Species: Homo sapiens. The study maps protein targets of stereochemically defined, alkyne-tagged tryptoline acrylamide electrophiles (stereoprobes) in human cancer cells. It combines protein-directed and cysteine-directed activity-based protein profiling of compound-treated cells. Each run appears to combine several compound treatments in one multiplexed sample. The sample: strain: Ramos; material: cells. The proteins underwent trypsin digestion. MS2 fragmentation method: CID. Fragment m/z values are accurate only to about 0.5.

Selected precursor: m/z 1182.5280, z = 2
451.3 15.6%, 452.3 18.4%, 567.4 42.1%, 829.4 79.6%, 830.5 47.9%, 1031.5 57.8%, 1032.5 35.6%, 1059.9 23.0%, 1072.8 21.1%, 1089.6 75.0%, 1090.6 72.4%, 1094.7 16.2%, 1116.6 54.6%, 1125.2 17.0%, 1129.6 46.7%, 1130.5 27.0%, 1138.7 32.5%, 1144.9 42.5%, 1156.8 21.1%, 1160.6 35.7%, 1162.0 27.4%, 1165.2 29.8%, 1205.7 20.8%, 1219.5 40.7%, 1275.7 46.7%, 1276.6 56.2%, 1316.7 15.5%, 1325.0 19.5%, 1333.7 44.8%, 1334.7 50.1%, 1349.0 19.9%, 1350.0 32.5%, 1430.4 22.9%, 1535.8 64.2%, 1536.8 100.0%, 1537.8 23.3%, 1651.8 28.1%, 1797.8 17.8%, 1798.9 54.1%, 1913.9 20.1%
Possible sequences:
#1 [TMTpro]-FDFDSDEDFNAFFNSSR 90%
Modified residues: a TMTpro tag on the N-terminus | Chemical formula: C100[13C]7H143N23[15N]2O36 | Error: +4.7 ppm | Bond coverage: 7 of 16 | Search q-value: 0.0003 | Measured neutral mass: 2363.041 Da | Stretches of unproven order: F3-D4, S5-D6, F9-N10, A11-R17
Fragment ions: 1089.6 -> y(9); 1333.7 -> y(11); 1535.8 -> y(13); 1797.8 -> y(15); 452.3 -> b(1); 567.4 -> b(2); 829.4 -> b(4); 1031.5 -> b(6); 1160.6 -> b(7); 1275.7 -> b(8); 1536.8 -> b(10); 1316.7 -> y(11)-NH3; 830.5 -> b(4) 13C; 1032.5 -> b(6) 13C; 1537.8 -> b(10) 13C